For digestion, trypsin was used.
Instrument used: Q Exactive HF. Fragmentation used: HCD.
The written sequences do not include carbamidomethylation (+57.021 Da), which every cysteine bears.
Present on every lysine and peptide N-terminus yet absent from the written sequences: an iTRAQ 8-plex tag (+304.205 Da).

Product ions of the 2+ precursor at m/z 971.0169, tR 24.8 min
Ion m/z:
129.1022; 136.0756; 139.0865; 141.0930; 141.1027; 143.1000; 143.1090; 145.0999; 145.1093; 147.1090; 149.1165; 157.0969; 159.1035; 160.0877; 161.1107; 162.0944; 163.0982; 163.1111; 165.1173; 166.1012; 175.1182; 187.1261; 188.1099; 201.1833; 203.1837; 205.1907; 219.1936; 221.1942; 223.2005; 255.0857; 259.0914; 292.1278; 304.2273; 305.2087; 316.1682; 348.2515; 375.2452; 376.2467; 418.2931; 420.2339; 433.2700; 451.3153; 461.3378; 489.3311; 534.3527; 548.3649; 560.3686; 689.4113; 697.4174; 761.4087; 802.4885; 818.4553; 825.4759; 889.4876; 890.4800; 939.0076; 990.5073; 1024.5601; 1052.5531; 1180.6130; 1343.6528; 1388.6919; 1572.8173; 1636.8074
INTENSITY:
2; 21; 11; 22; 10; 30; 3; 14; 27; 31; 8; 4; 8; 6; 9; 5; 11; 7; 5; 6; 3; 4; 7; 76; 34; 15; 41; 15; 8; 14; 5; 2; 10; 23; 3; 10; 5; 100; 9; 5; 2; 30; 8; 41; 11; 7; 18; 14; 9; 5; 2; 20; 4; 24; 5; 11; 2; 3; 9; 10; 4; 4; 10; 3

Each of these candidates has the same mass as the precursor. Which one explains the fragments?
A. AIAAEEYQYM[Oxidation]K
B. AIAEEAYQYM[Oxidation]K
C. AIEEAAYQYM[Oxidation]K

The answer is B. For the b and y ions, the match counts are 9 for A, 11 for B and 9 for C.

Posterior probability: 0.99
Fragment matches:
451.3153	y1
761.4087	y3
376.2467	b1
489.3311	b2
560.3686	b3
689.4113	b4
818.4553	b5
889.4876	b6
1052.5531	b7
1180.6130	b8
1343.6528	b9
534.3527	y2-CH4SO
697.4174	y3-CH4SO
825.4759	y4-CH4SO
1388.6919	y9-CH4SO
348.2515	a1
461.3378	a2
1024.5601	a7
939.0076	precursor-CH4SO^2
136.0756	imm. Y
305.2087	whole tag